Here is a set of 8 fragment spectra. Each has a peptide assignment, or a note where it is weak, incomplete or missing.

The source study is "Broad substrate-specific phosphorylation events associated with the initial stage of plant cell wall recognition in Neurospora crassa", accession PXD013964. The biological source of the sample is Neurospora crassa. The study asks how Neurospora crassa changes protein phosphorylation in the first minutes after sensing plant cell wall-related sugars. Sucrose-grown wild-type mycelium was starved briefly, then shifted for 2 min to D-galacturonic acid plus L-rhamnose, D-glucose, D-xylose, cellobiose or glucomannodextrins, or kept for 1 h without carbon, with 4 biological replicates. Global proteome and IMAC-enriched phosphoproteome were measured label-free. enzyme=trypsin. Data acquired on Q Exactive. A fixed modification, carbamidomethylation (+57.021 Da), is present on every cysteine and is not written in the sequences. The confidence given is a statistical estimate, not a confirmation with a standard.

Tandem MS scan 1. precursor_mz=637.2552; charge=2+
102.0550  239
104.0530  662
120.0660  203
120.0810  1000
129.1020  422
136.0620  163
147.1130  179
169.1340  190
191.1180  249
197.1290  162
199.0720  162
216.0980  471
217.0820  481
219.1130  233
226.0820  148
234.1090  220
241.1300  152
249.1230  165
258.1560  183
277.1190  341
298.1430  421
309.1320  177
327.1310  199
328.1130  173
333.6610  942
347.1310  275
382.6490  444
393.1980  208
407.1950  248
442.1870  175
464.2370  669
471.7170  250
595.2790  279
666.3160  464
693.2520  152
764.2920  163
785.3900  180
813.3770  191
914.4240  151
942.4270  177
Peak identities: y1 +T 120.07, y2 +N 234.11, b2 +TR 258.16, b5 +S[Phospho]HM 693.25, b5(2+) 347.13, b6 +A 764.29, b6(2+) 382.65, y1-H2O 102.06, y2-H2O 216.10, y2-NH3 217.08, b2-NH3 241.13, b4-H3PO4 464.24, b5-H3PO4 595.28, b5-H3PO4(2+) 298.14, b6-H3PO4 666.32, b6-H3PO4(2+) 333.66, b7-H3PO4 813.38, b7-H3PO4(2+) 407.20, b8-H3PO4 942.43, b8-H3PO4(2+) 471.72, int(AF-CO) 191.12, int(AF) 219.11, int(FE-CO) 249.12, int(FE) 277.12, imm. M 104.05, imm. F 120.08
Proposed peptide: TRS[Phospho]HMAFENT
Confidence: 0.90
Other candidates: T[Phospho]RSHMAFENT (0.05)
Molecular formula: C49H77N16O20PS; Explained intensity: 78%; Protein: UTP--glucose-1-phosphate uridylyltransferase (NCU02797, Q7SEL5); Precursor neutral mass: 1272.496 Da

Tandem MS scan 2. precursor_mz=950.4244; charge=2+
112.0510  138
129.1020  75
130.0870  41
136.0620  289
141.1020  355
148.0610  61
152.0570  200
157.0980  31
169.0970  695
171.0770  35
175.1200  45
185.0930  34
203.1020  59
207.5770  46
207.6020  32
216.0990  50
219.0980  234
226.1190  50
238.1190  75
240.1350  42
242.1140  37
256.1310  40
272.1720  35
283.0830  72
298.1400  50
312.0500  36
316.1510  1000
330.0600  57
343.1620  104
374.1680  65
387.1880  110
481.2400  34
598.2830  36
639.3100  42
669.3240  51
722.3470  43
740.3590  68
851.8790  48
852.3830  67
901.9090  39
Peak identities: y1 +E 148.06, y2 +A 219.10, y3 +P 316.15, y4 +A 387.19, b2 +TT 203.10, y3-H2O 298.14, b2-H2O 185.09, b3-H2O 242.11, b4-H3PO4 343.16, b7-H3PO4 598.28, b8-H3PO4 669.32, b9-H3PO4 740.36, int(PGT-H2O) 238.12, int(APA) 240.14, int(PGT) 256.13, int(STNA) 374.17
Proposed peptide: TTGT[Phospho]PGTAATTGISTNAPAE via the M+1 peak
Confidence: 0.35
Other candidates: TTGTPGTAATTGIS[Phospho]TNAPAE via the M+1 peak (0.20); TTGTPGT[Phospho]AATTGISTNAPAE via the M+1 peak (0.10); TTGTPGTAATTGIST[Phospho]NAPAE via the M+1 peak (0.05); other (0.30)
Precursor neutral mass: 1898.834 Da (M+1 peak)

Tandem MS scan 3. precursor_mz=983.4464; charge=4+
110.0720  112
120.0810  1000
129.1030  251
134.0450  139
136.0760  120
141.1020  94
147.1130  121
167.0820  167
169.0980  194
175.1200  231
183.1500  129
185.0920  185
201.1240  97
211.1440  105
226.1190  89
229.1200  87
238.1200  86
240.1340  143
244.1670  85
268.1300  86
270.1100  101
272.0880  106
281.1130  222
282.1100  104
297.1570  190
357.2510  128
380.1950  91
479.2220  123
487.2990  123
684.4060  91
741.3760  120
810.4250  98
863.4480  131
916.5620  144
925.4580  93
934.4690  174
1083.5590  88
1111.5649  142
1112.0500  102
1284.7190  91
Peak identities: y1 +R 175.12, y4 +NVV 487.30, y7 +AHD 810.43, y8 +D 925.46, y16(2+) 934.47, y20(2+) 1111.56, y20(3+) 741.38, b3-H2O 272.09, imm. H 110.07
Proposed peptide: DSSSDLDQPS[Phospho]PDSPSLGPSLLEKEEAKDDAHDNVVR via the M+1 peak
Confidence: 0.20
Other candidates: DSSSDLDQPSPDS[Phospho]PSLGPSLLEKEEAKDDAHDNVVR via the M+1 peak (0.20); DSS[Phospho]SDLDQPSPDSPSLGPSLLEKEEAKDDAHDNVVR via the M+1 peak (0.05); DS[Phospho]SSDLDQPSPDSPSLGPSLLEKEEAKDDAHDNVVR via the M+1 peak (0.05); other (0.50)
Precursor neutral mass: 3929.756 Da (M+1 peak)

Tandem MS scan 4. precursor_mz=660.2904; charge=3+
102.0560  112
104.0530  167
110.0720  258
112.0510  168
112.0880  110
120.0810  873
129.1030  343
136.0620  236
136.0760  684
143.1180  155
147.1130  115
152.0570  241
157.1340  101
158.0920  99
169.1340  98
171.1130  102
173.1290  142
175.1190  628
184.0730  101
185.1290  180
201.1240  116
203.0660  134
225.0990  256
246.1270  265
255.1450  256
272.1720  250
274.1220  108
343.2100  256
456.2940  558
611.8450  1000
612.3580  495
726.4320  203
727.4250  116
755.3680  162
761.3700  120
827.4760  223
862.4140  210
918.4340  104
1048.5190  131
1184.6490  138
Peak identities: y1 +R 175.12, y2 +P 272.17, y3 +A 343.21, y4 +L 456.29, y7 +NGV 726.43, y8 +T 827.48, b2 +SH 225.10, y1-NH3 158.09, y2-NH3 255.15, imm. H 110.07, imm. R-NH3 112.09, imm. F 120.08
Proposed peptide: SHS[Phospho]STSFS[Phospho]GLTNGVLAPR via the M+1 peak
Confidence: 0.15
Other candidates: SHSS[Phospho]TSFS[Phospho]GLTNGVLAPR via the M+1 peak (0.10); SHSSTS[Phospho]FS[Phospho]GLTNGVLAPR via the M+1 peak (0.10); SHS[Phospho]STS[Phospho]FSGLTNGVLAPR via the M+1 peak (0.10); other (0.55)
Precursor neutral mass: 1977.849 Da (M+1 peak)

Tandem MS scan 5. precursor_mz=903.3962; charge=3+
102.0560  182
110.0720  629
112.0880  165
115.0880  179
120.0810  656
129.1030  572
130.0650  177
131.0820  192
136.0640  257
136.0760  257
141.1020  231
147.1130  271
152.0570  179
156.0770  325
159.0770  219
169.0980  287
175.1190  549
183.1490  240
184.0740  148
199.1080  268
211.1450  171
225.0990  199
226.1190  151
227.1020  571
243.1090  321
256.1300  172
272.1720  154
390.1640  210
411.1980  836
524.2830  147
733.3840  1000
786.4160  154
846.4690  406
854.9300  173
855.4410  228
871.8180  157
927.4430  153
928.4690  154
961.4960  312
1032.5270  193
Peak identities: y1 +R 175.12, y7 733.38, y8 +I 846.47, y9 +D 961.50, y10 +A 1032.53, b2 +SA 159.08, b3 +P 256.13, y18-H3PO4(2+) 927.44, a2 131.08, int(PEY) 390.16, imm. E 102.06, imm. H 110.07, imm. R-NH3 112.09, imm. Y 136.08
Proposed peptide: SAPEYAHSGPSTWS[Phospho]HADIPSLSSSR via the M+1 peak
Confidence: 0.40
Other candidates: SAPEYAHS[Phospho]GPSTWSHADIPSLSSSR via the M+1 peak (0.20); SAPEYAHSGPS[Phospho]TWSHADIPSLSSSR via the M+1 peak (0.15); SAPEYAHSGPST[Phospho]WSHADIPSLSSSR via the M+1 peak (0.15)
Protein: Hormone-sensitive lipase (NCU06809, Q7RV33); Precursor neutral mass: 2707.167 Da (M+1 peak)

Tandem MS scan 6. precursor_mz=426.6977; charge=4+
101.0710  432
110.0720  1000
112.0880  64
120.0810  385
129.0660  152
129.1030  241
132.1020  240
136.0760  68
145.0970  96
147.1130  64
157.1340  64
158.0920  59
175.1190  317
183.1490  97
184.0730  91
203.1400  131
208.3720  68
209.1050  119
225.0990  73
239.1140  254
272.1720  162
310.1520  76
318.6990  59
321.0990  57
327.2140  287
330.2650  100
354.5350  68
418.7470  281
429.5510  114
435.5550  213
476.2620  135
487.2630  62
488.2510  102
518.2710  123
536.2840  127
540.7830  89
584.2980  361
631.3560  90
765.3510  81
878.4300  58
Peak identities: y1 +R 175.12, y2 +P 272.17, y5(2+) +PKR 327.21, b2 +GA 129.07, y1-NH3 158.09, y5-NH3(2+) 318.70, y8-H3PO4(2+) 418.75, y9-H3PO4(2+) 476.26, y10-H3PO4(2+) 540.78, y11-H3PO4(2+) 584.30, a2 101.07, int(AH) 209.11, int(HS) 225.10, int(TAH) 310.15, imm. H 110.07, imm. R-NH3 112.09
Proposed peptide: GATAHSEDGGS[Phospho]PKRPR via the M+1 peak
Confidence: 0.55
Other candidates: other (0.45)
Precursor neutral mass: 1702.762 Da (M+1 peak)

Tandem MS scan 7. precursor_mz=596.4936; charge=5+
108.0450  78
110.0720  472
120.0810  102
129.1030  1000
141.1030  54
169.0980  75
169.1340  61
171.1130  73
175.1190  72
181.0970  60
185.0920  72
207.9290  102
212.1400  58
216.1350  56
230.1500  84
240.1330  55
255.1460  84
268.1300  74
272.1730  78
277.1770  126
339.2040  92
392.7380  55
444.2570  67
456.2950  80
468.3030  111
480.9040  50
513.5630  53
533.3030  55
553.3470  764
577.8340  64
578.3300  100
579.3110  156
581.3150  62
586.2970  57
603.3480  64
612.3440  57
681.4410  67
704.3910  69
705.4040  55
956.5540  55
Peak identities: y1 +R 175.12, y2 +P 272.17, y4 +AL 456.30, y5 +P 553.35, y5(2+) 277.18, y6 +K 681.44, y9 +SST 956.55, y11(2+) +PT 577.83, b4 444.26, b5 +H 581.32, y2-NH3 255.15, y12-H3PO4(2+) 612.34, int(PA-CO) 141.10, int(PA) 169.10, int(TK-H2O) 212.14, int(TK) 230.15, imm. H 110.07
Proposed peptide: RSSIHQQQQHNGGPTS[Phospho]PTSSTKPALPR via the M+1 peak
Confidence: 0.80
Other candidates: other (0.20)
Precursor neutral mass: 2977.432 Da (M+1 peak)

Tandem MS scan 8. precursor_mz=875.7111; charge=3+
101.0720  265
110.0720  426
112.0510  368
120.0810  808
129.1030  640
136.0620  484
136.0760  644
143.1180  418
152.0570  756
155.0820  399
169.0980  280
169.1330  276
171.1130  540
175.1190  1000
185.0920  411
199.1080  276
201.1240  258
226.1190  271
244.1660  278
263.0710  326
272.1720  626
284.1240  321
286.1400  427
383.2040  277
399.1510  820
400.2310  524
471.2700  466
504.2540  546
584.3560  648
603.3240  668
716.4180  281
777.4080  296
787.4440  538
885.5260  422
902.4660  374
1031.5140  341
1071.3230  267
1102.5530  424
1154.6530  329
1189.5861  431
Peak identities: y1 +R 175.12, y3 +PQ 400.23, y4 +A 471.27, y5 +I 584.36, y8 +STI 885.53, y11 +PTA 1154.65, b8 1071.32, y3-NH3 383.20, int(EPG) 284.12, int(PGED) 399.15, imm. Q 101.07, imm. H 110.07, imm. Y 136.08
Proposed peptide: HNNSDMY[Phospho]EPGEDPTASTIIAPQR via the M+2 peak
Confidence: 0.65
Other candidates: HNNS[Phospho]DMYEPGEDPTASTIIAPQR via the M+2 peak (0.20)
Protein: Double-strand-break repair protein rad21 (NCU03291, Q7SDW4); Precursor neutral mass: 2624.111 Da (M+2 peak)